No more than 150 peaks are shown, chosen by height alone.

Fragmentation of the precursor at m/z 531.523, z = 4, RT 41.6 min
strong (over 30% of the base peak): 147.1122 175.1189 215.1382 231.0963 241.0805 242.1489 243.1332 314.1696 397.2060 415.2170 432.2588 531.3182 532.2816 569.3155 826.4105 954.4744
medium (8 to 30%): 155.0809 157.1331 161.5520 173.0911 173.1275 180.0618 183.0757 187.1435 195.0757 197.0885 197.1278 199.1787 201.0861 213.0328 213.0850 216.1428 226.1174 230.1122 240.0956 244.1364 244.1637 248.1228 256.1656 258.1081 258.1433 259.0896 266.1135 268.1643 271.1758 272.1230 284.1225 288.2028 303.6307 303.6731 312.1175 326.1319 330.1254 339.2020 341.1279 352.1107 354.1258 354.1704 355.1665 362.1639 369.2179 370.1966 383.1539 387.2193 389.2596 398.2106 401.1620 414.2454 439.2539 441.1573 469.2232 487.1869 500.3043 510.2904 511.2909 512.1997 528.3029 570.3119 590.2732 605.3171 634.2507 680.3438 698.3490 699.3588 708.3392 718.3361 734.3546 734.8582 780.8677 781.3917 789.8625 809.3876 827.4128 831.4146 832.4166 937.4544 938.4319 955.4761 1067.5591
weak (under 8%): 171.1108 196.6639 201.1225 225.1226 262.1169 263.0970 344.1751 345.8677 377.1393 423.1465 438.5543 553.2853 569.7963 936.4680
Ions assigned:
147.1122	y1
215.1382	a2
216.1428	a2 isotope
225.1226	b2-H2O
243.1332	b2
244.1364	b2 isotope
256.1656	int. AAI
258.1433	y2-H2O
272.1230	int. EAA
312.1175	int. EEA-H2O
314.1696	b3
330.1254	int. EEA
387.2193	a4
397.2060	b4-H2O
398.2106	b4-H2O isotope
401.1620	int. EEAA
414.2454	y3-H2O
415.2170	b4
432.2588	y3
469.2232	y7-NH3^2
500.3043	a5
510.2904	b5-H2O
511.2909	b5-H2O isotope
528.3029	b5
569.3155	y4
569.7963	y9^2
605.3171	y10^2
680.3438	y5-H2O
698.3490	y5
699.3588	y5 isotope
734.3546	y12^2
734.8582	y12^2 isotope
789.8625	y13-NH3^2
809.3876	y6-NH3
826.4105	y6
827.4128	y6 isotope
936.4680	y7-H2O
937.4544	y7-NH3
954.4744	y7
955.4761	y7 isotope
1067.5591	y8
Peptide candidates:
* LEATLQEEAAIQQEHREK	99%
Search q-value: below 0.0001
Measured neutral mass: 2122.063 Da
Stretches of unproven order: L1-E2, R16-E17

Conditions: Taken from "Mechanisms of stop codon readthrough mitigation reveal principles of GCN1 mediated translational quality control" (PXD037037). Species listed for the study: Caenorhabditis elegans and Homo sapiens. Proteolytic enzyme: trypsin. Instrument = Q Exactive HF; fragmentation = HCD.